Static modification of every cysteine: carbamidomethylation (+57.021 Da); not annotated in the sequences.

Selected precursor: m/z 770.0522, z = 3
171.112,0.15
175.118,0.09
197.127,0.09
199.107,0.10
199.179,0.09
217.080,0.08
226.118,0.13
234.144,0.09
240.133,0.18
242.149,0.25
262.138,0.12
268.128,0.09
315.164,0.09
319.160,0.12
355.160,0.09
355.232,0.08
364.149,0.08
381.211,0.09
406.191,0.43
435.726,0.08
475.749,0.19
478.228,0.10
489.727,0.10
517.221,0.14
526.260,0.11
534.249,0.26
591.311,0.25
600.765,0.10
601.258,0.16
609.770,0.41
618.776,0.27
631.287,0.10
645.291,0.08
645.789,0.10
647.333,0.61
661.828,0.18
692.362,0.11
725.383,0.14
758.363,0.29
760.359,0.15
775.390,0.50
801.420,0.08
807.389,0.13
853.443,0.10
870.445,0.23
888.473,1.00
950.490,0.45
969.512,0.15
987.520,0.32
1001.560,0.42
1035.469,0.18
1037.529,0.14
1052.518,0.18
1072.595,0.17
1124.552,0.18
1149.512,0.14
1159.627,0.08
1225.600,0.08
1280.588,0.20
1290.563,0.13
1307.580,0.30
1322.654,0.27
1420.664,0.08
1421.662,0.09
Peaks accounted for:
m/z 262.138: y2
m/z 319.160: y3
m/z 406.191: y4
m/z 534.249: y5
m/z 647.333: y6
m/z 775.390: y7
m/z 888.473: y8
m/z 1001.560: y9
m/z 1072.595: y10
m/z 1159.627: y11
m/z 315.164: b3
m/z 478.228: b4
m/z 591.311: b5
m/z 692.362: b6
m/z 807.389: b7
m/z 489.727: b9++
m/z 1035.469: b10
m/z 1149.512: b11
m/z 618.776: b12++
m/z 1307.580: b13
m/z 1420.664: b14
m/z 517.221: y5-NH3
m/z 758.363: y7-NH3
m/z 609.770: b12-H2O++
m/z 1290.563: b13-NH3
m/z 645.291: b13-H2O++
m/z 217.080: internal TD
m/z 242.149: internal LQ
m/z 355.232: internal ILQ
m/z 645.789: b13-H2O++ isotope
m/z 1421.662: b14 isotope
Proposed peptides: {"KGEYLTDNGGNSAILQLQSGDK": "near certain"}
Precursor mass error: +0.2 ppm | Matched intensity: 59% | Cleavages seen: 17 of 21 | From protein: Complement C1q-like protein 4 (LOC115589600, A0A671VVK4) | Location: 94-115 | Protein's organism: Sparus aurata | Neutral mass: 2307.135 Da

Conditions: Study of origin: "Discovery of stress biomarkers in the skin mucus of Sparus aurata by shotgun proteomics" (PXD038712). Origin (species): Sparus aurata. Sample conditions: material: skin mucus; treatment: hypoxia. Digestion: trypsin. Mass spectrometer: Q Exactive.